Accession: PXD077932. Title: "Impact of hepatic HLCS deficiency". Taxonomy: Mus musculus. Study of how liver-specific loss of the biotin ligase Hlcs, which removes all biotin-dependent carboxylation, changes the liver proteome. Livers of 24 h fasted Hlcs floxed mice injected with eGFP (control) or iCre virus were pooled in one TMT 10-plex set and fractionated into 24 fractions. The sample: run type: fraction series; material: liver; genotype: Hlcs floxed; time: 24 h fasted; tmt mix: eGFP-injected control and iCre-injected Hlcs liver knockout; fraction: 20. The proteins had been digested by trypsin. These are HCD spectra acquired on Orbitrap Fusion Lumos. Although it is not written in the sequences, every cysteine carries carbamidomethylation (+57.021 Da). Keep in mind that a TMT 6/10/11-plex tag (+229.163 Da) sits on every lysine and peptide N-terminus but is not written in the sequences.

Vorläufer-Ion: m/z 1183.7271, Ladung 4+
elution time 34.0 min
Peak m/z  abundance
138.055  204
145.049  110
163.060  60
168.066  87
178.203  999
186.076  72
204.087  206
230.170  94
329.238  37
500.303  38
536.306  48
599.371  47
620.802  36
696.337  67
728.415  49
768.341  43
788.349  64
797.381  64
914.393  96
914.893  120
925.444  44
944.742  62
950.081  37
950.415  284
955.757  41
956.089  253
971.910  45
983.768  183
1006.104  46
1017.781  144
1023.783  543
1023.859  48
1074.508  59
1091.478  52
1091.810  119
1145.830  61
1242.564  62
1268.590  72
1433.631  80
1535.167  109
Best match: VGNVECGEGHFCHDN(+1864.63)QTCCK via the M+1 peak [0.90]
Monoisotopic mass: 4729.8798 Da
Intensity explained: 54%
Protein match: Progranulin (Grn, P28798)
Organism: Mus musculus
Observed mass: 4730.879 Da (M+1 peak)
Residues the ladder does not order: G2-N3, C6-E8, G9-H10, F11-C12, H13-D14, C19-K20
Peak assignments: HexNAc fragment (138.055) | HexNAc-2H2O (168.066) | HexNAc-H2O (186.076) | HexNAc (204.087) | tag ion (230.170) | b1 (329.238) | b3 (500.303) | y2 (536.306) | b4 (599.371) | y3 (696.337) | b5 (728.415) | b12 2+ (788.349) | y4 (797.381) | b14 2+ (914.393) | b14 2+ isotope (914.893) | y5 (925.444) | Y0 3+ (956.089) | Y1 3+ (1023.783) | b8 (1074.508) | Y2 3+ (1091.478) | Y2 3+ isotope (1091.810) | b10 (1268.590) | Y0 2+ (1433.631) | Y1 2+ (1535.167)